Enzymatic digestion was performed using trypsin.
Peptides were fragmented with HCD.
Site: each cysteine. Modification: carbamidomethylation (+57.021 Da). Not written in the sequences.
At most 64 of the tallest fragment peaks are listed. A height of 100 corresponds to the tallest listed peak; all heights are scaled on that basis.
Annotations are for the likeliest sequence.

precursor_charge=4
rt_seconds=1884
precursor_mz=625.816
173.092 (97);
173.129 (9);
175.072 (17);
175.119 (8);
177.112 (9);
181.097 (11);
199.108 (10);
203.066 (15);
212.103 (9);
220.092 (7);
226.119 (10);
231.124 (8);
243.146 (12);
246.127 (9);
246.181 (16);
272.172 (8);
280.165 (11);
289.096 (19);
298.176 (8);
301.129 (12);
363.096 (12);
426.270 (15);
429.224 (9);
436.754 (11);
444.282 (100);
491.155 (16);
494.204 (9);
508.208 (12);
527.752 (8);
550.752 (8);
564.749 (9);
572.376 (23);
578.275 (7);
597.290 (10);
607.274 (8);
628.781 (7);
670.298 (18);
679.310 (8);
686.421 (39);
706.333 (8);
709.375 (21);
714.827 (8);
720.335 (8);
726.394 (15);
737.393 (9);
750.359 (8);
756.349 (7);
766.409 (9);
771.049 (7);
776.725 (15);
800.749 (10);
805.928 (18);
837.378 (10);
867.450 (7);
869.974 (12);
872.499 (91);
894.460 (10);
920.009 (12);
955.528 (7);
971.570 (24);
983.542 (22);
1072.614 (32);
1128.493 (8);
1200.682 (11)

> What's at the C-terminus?
That is lysine (K).

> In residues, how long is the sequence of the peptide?
The peptide is 22 residues long.

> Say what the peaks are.
246.181 [y2] | 444.282 [y4] | 572.376 [y5] | 686.421 [y6] | 872.499 [y7] | 436.754 [y7 2+] | 971.570 [y8] | 1072.614 [y9] | 1200.682 [y10] | 737.393 [y12 2+] | 805.928 [y13 2+] | 869.974 [y14 2+] | 983.542 [y17 2+] | 709.375 [y18 3+] | 776.725 [y20 3+] | 173.092 [b2] | 714.827 [b13 2+] | 426.270 [y4-H2O] | 756.349 [b14-H2O 2+] | 175.072 [internal SD-CO] | 181.097 [internal PT-H2O] | 199.108 [internal PT] | 203.066 [internal SD] | 243.146 [internal NK] | 280.165 [internal PTV-H2O] | 289.096 [internal CGA] | 298.176 [internal PTV] | 301.129 [internal WN] | 363.096 [internal SDC] | 429.224 [internal WNK]

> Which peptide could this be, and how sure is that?
TASDCGAVKHCLQTVWNKPTVK
Conf.: high, 99%

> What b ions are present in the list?
b2 and b13.

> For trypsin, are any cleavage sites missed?
1 (after K9).

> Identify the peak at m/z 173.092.
Peak m/z 173.092 -> b2: the first 2 residues (TA), charge 1+.